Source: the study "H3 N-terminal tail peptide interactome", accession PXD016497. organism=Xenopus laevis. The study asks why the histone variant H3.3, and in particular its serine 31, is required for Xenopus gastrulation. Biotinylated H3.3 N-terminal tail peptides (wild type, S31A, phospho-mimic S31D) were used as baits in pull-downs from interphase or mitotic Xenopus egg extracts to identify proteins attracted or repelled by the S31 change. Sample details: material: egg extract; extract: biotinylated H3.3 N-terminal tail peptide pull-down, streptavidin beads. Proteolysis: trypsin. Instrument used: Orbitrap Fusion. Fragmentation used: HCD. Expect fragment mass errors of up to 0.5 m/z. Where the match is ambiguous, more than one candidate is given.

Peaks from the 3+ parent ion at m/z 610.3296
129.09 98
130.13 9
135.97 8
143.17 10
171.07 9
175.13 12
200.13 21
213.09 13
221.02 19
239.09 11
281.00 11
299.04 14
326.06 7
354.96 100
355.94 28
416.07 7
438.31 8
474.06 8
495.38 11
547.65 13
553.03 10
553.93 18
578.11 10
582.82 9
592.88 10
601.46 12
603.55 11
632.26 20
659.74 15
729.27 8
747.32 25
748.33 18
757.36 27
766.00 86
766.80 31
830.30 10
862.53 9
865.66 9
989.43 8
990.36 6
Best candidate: VAKPDITDNKDGTVTVR
Reliability: very strong, 99%
Modified residues: none | Theoretical neutral mass: 1827.9690 Da | Explained intensity: 39% | Measured neutral mass: 1827.967 Da | Order not fixed by the main ion series: P4-D5, G12-T13, V14-V16
Fragment assignments: 175.13 y(1); 474.06 y(4); 632.26 y(6); 747.32 y(7); 438.31 y(8)^2+; 989.43 y(9); 495.38 y(9)^2+; 553.03 y(10)^2+; 603.55 y(11)^2+; 659.74 y(12)^2+; 766.00 y(14)^2+; 830.30 y(15)^2+; 553.93 y(15)^3+; 865.66 y(16)^2+; 171.07 b(2); 299.04 b(3); 729.27 y(7)-H2O; 143.17 a(2); 990.36 y(9) isotope